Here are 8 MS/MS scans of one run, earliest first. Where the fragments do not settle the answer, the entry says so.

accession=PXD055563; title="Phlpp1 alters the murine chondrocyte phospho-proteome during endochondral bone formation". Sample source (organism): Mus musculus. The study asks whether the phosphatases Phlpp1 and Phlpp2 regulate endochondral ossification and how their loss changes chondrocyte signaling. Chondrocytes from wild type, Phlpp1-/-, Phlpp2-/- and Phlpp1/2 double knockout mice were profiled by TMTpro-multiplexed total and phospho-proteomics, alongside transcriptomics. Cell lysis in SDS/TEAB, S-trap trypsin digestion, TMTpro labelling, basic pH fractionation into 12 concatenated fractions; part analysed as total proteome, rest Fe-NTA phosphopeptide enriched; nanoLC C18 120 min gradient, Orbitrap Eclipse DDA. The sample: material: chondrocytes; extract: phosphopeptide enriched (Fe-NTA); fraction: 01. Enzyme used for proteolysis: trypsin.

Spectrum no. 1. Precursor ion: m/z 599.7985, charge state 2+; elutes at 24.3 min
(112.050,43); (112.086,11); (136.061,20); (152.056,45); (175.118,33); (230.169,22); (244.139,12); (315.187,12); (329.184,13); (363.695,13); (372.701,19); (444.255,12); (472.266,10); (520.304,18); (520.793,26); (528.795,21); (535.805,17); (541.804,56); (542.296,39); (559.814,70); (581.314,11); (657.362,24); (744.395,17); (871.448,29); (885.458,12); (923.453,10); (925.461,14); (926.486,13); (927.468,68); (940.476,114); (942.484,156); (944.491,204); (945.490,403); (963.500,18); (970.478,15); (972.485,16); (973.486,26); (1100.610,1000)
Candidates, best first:
#1 [+304.2071]-GGTHSLS[+79.9663]R | 0.90
Monoisotopic mass: 1197.5828 Da; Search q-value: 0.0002; Species: Mus musculus
Annotation: 175.118 y1, 657.362 b4, 372.701 b5(2+), 520.304 b3, 744.395 b5, 329.184 b4(2+), 363.695 b5-H2O(2+), 444.255 y4-H3PO4, 244.139 y2-H3PO4, 581.314 y5-H3PO4, 112.086 R-NH3 immonium

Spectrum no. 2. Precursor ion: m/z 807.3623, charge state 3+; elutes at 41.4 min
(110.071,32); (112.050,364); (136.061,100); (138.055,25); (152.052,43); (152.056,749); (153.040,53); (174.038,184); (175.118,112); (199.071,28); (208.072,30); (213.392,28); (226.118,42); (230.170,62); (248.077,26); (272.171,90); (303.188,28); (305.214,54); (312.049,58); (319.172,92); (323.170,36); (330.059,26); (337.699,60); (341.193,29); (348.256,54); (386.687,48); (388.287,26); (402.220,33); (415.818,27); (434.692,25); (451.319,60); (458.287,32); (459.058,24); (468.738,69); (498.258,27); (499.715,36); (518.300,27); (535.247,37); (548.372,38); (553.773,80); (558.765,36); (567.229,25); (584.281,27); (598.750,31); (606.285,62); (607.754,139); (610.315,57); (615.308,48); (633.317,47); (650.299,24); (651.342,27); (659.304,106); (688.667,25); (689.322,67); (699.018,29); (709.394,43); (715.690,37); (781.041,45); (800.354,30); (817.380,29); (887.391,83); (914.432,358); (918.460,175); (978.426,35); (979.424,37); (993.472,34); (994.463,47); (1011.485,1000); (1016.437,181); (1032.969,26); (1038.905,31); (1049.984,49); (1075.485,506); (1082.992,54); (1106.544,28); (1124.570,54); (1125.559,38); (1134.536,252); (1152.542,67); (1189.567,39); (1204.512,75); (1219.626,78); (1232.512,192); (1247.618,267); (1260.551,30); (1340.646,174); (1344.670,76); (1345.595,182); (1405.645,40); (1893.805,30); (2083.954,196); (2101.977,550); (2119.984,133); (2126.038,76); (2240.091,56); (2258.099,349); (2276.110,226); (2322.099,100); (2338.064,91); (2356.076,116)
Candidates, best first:
#1 [+304.2071]-GSRS[+79.9663]EDSELPPQM[+15.9949]ASEGSR | 0.90
#2 [+304.2071]-GS[+79.9663]RSEDSELPPQM[+15.9949]ASEGSR | 0.05
The site of the modification is ambiguous.
Monoisotopic mass: 2419.0647 Da; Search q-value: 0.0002; Species: Mus musculus
Annotation for the first candidate: 1011.485 y10-CH4SO, 1075.485 y10, 914.432 y9-CH4SO, 1247.618 b9-H3PO4, 1134.536 b8-H3PO4, 1232.512 b8, 1345.595 b9, 1016.437 b6, 918.460 b6-H3PO4, 1340.646 y13-CH4SO, 607.754 b8-H2O(2+), 175.118 y1, 659.304 y12(2+), 319.172 y3, 1344.670 b10-H3PO4, 1204.512 a8, 689.322 y7-CH4SO, 606.285 y6, 337.699 b4-H3PO4(2+), 305.214 tag ion, 1124.570 y11-CH4SO, 386.687 b4(2+), 979.424 y9 13C, 535.247 y5, 323.170 int(PPQ), 499.715 b6-H2O(2+), 978.426 y9, 402.220 b5-H3PO4(2+), 817.380 y8-CH4SO, 303.188 b3(2+), 650.299 y12-H2O(2+)

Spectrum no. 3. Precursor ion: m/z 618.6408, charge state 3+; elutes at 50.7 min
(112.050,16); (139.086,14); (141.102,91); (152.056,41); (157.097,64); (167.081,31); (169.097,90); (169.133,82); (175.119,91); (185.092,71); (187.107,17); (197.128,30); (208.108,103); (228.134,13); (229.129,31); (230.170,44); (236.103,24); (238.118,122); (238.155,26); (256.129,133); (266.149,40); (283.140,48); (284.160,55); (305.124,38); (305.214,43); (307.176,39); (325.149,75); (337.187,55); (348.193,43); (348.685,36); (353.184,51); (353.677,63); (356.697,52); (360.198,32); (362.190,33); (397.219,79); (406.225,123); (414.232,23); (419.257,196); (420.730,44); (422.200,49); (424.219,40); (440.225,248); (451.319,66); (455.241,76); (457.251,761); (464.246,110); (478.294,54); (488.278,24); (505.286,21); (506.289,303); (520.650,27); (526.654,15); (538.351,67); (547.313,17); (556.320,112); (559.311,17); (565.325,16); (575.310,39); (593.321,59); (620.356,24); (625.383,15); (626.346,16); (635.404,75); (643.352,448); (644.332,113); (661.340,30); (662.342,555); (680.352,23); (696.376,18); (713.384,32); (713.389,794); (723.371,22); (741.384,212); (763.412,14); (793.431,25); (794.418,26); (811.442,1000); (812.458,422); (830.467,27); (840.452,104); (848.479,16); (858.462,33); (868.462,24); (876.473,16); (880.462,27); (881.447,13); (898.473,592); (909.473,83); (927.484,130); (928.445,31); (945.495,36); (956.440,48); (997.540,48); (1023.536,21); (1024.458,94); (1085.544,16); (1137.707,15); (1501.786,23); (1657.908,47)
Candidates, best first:
#1 [+304.2071]-NSSS[+79.9663]PVSPASVPGQR | 0.98
Monoisotopic mass: 1852.9005 Da; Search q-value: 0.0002; Species: Mus musculus
Annotation: 811.442 y8, 457.251 y4, 898.473 y9, 662.342 b4-H3PO4, 643.352 y6, 506.289 b2, 440.225 y4-NH3, 419.257 b1, 256.129 int(SPA), 406.225 y8(2+), 238.118 int(SPA-H2O), 556.320 y5, 141.102 int(PA-CO), 175.119 y1, 169.097 int(PA), 169.133 int(PV-CO), 397.219 y8-H2O(2+), 185.092 int(SP), 157.097 int(SP-CO), 593.321 b3, 284.160 int(PVS), 478.294 a2, 283.140 int(PGQ), 997.540 y10, 956.440 b6, 305.214 tag ion, 266.149 int(PVS-H2O), 575.310 b3-H2O, 945.495 b7-H3PO4, 858.462 b6-H3PO4, 360.198 y3, 229.129 y4(2+), 928.445 a6, 167.081 int(SP-H2O), 197.128 int(PV), 880.462 y9-H2O, 794.418 y8-NH3, 793.431 y8-H2O, 488.278 b2-H2O, 696.376 y7-H2O, 187.107 int(VS), 565.325 a3, 881.447 y9-NH3

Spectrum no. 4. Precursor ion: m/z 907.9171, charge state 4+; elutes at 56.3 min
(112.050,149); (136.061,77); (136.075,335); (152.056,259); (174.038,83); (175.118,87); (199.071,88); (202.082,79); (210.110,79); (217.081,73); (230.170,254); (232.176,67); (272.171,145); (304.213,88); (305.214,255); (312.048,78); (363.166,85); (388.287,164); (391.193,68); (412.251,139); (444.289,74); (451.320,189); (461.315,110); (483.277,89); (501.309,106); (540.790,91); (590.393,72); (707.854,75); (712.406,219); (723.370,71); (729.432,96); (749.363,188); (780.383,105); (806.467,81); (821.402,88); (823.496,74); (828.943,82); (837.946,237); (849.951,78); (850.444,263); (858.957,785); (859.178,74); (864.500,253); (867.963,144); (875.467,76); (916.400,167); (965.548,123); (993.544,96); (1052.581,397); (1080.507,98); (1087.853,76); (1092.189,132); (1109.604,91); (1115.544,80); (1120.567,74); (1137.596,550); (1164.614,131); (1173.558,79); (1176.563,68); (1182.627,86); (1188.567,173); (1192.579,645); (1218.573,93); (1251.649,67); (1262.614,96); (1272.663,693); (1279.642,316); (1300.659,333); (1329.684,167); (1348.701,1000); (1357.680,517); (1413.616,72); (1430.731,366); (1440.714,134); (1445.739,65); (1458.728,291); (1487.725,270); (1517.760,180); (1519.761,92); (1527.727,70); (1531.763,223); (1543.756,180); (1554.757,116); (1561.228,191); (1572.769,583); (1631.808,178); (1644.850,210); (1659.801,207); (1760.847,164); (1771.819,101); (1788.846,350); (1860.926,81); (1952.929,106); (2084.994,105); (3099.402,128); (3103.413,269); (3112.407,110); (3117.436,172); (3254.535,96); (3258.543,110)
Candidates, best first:
#1 [+304.2071]-RGPNYTSGYGTNSELS[+79.9663]NPS[+79.9663]ETESERK[+304.2071] | 0.95
Monoisotopic mass: 3627.6377 Da; Species: Mus musculus
Annotation: 1348.701 y9-H3PO4, 1272.663 a9, 1572.769 b12, 1137.596 b8, 1357.680 b10, 1430.731 a11, 1788.846 b14, 136.075 Y immonium, 1300.659 b9, 1458.728 b11, 305.214 tag ion, 712.406 b4-NH3, 1659.801 b13, 451.320 y1, 1631.808 a13, 1329.684 a10, 1760.847 a14, 412.251 y4(2+), 1440.714 b11-H2O, 1164.614 y7-H2O, 965.548 a6, 1554.757 b12-H2O, 461.315 b1, 501.309 b2-NH3, 2084.994 b17-H3PO4, 1771.819 b14-NH3, 993.544 b6, 729.432 b4, 540.790 b7(2+), 1109.604 a8, 821.402 b13-H2O(2+), 304.213 y2(2+), 1182.627 y7, 806.467 y4-NH3, 875.467 b5-NH3, 1120.567 b8-NH3, 823.496 y4, 590.393 y2-NH3, 1251.649 y8-H3PO4

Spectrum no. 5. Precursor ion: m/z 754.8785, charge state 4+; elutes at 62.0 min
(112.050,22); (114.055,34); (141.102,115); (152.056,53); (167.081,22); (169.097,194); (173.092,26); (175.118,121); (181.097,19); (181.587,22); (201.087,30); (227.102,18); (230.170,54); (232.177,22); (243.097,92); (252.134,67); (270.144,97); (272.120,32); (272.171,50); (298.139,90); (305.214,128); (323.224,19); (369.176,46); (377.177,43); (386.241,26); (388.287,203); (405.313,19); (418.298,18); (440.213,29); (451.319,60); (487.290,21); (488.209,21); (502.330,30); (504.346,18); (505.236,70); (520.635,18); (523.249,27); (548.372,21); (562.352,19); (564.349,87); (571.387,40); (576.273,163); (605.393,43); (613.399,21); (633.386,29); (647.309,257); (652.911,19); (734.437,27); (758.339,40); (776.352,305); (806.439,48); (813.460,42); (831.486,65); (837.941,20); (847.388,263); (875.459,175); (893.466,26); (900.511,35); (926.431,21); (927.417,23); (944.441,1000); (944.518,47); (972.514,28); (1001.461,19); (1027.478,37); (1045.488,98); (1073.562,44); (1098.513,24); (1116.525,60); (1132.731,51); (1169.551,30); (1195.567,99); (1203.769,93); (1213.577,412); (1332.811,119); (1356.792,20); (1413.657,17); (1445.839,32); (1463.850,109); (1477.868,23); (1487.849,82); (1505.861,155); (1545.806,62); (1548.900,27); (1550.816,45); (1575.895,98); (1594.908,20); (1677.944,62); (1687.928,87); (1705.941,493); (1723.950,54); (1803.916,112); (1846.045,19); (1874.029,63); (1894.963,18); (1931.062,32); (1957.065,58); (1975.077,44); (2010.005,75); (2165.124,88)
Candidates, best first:
#1 [+42.0106]-AEMK[+304.2071]S[+79.9663]PTK[+304.2071]AEPATPAEAAQSDR | 0.90
#2 [+42.0106]-AEMK[+304.2071]SPT[+79.9663]K[+304.2071]AEPATPAEAAQSDR | 0.10
The site of the modification is ambiguous.
Monoisotopic mass: 3015.4870 Da; Species: Mus musculus
Annotation for the first candidate: 944.441 y9, 1705.941 b10-H3PO4, 1213.577 y12, 776.352 y7, 847.388 y8, 647.309 y6, 169.097 int(PA), 875.459 b5-H3PO4, 576.273 y5, 1505.861 b8-H3PO4, 305.214 tag ion, 175.118 y1, 141.102 int(PA-CO), 1803.916 b10, 1195.567 y12-H2O, 1045.488 y10, 270.144 int(PAT), 243.097 b2, 298.139 int(AEP), 564.349 int(MK[+304.2071]), 505.236 y4, 252.134 int(PAT-H2O), 831.486 int(PTK[+304.2071]AE), 1874.029 b12-H3PO4, 1116.525 y11, 806.439 b4, 369.176 int(AEPA), 1975.077 b13-H3PO4, 1073.562 b7-H3PO4, 377.177 y3, 605.393 int(TK[+304.2071]A), 758.339 y7-H2O, 1027.478 y10-H2O, 114.055 b1, 201.087 int(AE), 440.213 int(PAEAA), 633.386 int(K[+304.2071]AE), 972.514 b6-H3PO4, 734.437 int(TK[+304.2071]AE), 523.249 y10(2+), 173.092 int(AT), 1098.513 y11-H2O, 927.417 y9-NH3, 926.431 y9-H2O, 488.209 y4-NH3, 837.941 b9(2+), 227.102 int(EP), 504.346 int(K[+304.2071]A), 1413.657 y14

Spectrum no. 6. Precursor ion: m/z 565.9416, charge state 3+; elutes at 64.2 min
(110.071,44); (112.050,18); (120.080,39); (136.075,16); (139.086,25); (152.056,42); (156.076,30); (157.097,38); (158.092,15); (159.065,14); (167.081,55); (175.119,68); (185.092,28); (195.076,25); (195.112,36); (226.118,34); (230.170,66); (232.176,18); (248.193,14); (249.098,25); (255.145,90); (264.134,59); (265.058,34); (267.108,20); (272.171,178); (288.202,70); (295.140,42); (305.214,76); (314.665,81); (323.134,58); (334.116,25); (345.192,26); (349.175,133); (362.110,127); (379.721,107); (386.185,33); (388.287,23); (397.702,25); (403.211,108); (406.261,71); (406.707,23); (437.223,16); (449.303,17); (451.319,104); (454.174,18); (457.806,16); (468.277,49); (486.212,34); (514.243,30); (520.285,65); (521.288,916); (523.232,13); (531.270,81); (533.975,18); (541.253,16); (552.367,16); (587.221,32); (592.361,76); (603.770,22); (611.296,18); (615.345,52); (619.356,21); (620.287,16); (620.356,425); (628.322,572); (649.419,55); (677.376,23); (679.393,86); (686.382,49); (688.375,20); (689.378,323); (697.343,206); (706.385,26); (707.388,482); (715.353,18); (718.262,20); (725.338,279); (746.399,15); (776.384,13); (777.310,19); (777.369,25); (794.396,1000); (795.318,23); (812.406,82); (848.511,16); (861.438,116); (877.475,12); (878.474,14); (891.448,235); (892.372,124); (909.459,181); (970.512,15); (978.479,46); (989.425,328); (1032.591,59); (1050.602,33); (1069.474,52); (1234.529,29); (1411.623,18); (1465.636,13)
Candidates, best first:
#1 [+304.2071]-TDVSPPS[+79.9663]PQMPR | 0.99
Monoisotopic mass: 1694.8024 Da; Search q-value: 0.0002; Species: Mus musculus
Annotation: 794.396 y7-H3PO4, 521.288 b2, 628.322 y5, 707.388 b4, 620.356 b3, 989.425 y8, 689.378 b4-H2O, 891.448 y8-H3PO4, 697.343 y6-H3PO4, 272.171 y2, 349.175 y6-H3PO4(2+), 362.110 int(PPS[+79.9663]), 892.372 y7, 403.211 y3, 255.145 y2-NH3, 679.393 a4, 314.665 y5(2+), 531.270 y4, 305.214 tag ion, 592.361 a3, 406.261 b1, 175.119 y1, 167.081 int(SP-H2O), 978.479 y9-H3PO4, 157.097 int(SP-CO), 195.112 int(PP), 226.118 int(PQ), 265.058 int(PS[+79.9663]), 486.212 y8-H2O(2+), 386.185 y3-NH3, 587.221 int(PPS[+79.9663]PQ), 514.243 y4-NH3, 185.092 int(SP), 397.702 y7-H3PO4(2+), 795.318 y6, 718.262 int(PPS[+79.9663]PQM), 777.310 y6-H2O, 611.296 y5-NH3, 970.512 b7-H3PO4, 158.092 y1-NH3

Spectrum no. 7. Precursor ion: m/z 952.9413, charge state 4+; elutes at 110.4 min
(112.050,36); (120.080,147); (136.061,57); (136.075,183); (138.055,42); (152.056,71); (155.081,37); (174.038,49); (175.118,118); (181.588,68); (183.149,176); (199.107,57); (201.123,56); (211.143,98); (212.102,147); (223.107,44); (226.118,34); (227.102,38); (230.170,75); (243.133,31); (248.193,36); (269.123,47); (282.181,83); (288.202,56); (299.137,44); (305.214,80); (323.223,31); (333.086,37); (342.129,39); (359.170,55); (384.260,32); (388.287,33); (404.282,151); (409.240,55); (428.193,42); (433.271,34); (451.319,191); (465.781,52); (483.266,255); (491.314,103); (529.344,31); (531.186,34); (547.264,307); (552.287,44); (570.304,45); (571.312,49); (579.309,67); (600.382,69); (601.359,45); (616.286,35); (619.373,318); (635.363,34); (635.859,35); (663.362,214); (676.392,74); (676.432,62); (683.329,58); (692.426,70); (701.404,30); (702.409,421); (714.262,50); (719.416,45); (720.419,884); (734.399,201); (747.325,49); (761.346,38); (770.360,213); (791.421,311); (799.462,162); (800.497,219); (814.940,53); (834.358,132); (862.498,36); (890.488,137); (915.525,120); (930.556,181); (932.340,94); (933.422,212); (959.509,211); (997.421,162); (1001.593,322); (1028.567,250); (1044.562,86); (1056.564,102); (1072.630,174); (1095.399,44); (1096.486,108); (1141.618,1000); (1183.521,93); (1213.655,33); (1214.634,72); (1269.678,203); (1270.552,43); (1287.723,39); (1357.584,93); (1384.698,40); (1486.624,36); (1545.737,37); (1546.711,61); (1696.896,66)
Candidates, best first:
#1 [+304.2071]-VSQTPIAAGTGPNFSLSDLESSSYYSMS[+79.9663]PGAM[+15.9949]R | 0.90
Monoisotopic mass: 3807.7334 Da; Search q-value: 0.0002; Species: Mus musculus
Annotation: 720.419 b4, 702.409 b4-H2O, 1001.593 b7, 619.373 b3, 547.264 y5, 483.266 y5-CH4SO, 136.075 Y immonium, 930.556 b6, 1072.630 b8, 997.421 y9-H3PO4, 799.462 b5-H2O, 404.282 b1, 120.080 F immonium, 834.358 y8-H3PO4, 175.118 y1, 491.314 b2, 932.340 y8, 282.181 int(PIA), 305.214 tag ion, 692.426 a4, 1546.711 y30-H3PO4(2+), 359.170 int(PNF), 714.262 y6, 747.325 y7-H3PO4, 269.123 int(GPN), 601.359 b3-H2O, 1095.399 y9, 1287.723 b11, 616.286 y6-H3PO4, 226.118 int(PGA)

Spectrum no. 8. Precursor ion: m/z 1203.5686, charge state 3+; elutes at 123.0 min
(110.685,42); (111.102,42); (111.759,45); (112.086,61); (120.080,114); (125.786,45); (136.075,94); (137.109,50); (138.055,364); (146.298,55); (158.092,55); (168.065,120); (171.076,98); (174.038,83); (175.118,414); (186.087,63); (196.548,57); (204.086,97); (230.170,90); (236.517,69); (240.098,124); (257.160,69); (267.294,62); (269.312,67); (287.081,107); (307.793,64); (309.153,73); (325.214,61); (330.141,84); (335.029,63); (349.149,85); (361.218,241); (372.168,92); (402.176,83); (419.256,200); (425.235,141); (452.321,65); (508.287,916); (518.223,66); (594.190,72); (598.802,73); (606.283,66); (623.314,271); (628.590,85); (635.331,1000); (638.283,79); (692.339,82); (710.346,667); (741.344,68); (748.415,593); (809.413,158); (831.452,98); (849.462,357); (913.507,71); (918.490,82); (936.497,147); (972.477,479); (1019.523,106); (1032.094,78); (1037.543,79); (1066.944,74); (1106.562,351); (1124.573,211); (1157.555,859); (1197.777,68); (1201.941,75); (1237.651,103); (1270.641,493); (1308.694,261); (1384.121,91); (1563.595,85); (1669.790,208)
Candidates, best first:
#1 [+304.2071]-NTDLTSTSLAGSNQFGS[+79.9663]C[+57.0215]ILGQYVSDFSVR | 0.80
#2 [+304.2071]-NTDLTSTSLAGS[+79.9663]NQFGSC[+57.0215]ILGQYVSDFSVR | 0.20
The site of the modification is ambiguous.
Species: Mus musculus
Annotation for the first candidate: 635.331 b3, 508.287 y4, 1157.555 y10, 710.346 y6, 748.415 b4, 1270.641 y11, 972.477 y8, 175.118 y1, 849.462 b5, 1106.562 b8-H2O, 623.314 y5, 1308.694 b10, 361.218 y3, 1124.573 b8, 1669.790 y15-H3PO4, 419.256 b1, 809.413 y7, 936.497 b6, 120.080 F immonium, 1019.523 b7-H2O, 1237.651 b9, 831.452 b5-H2O, 136.075 Y immonium, 349.149 int(GQY), 330.141 int(SNQ), 918.490 b6-H2O, 692.339 y6-H2O, 1037.543 b7, 257.160 y2-NH3, 606.283 y5-NH3, 186.087 int(GQ), 112.086 R-NH3 immonium, 158.092 y1-NH3